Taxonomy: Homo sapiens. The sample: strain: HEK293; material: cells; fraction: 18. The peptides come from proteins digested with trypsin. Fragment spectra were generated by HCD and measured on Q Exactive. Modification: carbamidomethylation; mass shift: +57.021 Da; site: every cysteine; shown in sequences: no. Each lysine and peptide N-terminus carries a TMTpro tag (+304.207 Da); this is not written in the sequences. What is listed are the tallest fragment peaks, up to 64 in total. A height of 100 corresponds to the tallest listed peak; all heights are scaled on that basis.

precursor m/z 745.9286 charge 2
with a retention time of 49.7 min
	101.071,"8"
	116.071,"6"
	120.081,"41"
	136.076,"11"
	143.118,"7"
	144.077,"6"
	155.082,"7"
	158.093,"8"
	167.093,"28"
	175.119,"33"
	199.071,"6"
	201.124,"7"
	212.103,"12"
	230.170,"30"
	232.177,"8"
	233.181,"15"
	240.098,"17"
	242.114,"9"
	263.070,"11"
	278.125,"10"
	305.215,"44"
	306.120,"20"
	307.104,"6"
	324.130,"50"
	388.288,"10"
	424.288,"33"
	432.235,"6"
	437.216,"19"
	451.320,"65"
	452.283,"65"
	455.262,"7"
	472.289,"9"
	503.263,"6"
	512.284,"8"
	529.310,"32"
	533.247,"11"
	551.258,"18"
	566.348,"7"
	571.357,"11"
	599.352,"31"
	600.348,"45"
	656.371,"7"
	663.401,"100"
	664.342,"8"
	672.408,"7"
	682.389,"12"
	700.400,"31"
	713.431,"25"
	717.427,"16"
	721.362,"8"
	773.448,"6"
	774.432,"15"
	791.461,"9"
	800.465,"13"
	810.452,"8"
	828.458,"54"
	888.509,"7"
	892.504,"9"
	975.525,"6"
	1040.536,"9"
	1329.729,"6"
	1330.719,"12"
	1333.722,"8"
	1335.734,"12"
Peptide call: FFTQPDK
Conf.: 99%
Mods: only the fixed ones
Chemical formula: C58[13C]14H109N11[15N]4O18
Precursor mass error: +0.0 ppm
Matched intensity: 50%
From protein: Sister chromatid cohesion protein PDS5 homolog B (PDS5B, Q9NTI5)
Location: 1097-1103
Taxon: Homo sapiens
Peak identities:
- y1, 451.320
- y2, 566.348
- y3, 663.401
- y4, 791.461
- y5, 892.504
- b1, 452.283
- b2, 599.352
- b3, 700.400
- b4, 828.458
- b6, 1040.536
- y4-H2O, 773.448
- y4-NH3, 774.432
- b3-H2O, 682.389
- b4-H2O, 810.452
- a1, 424.288
- a2, 571.357
- a3, 672.408
- a4, 800.465
- imm(Q), 101.071
- imm(F), 120.081
- tag ion, 305.215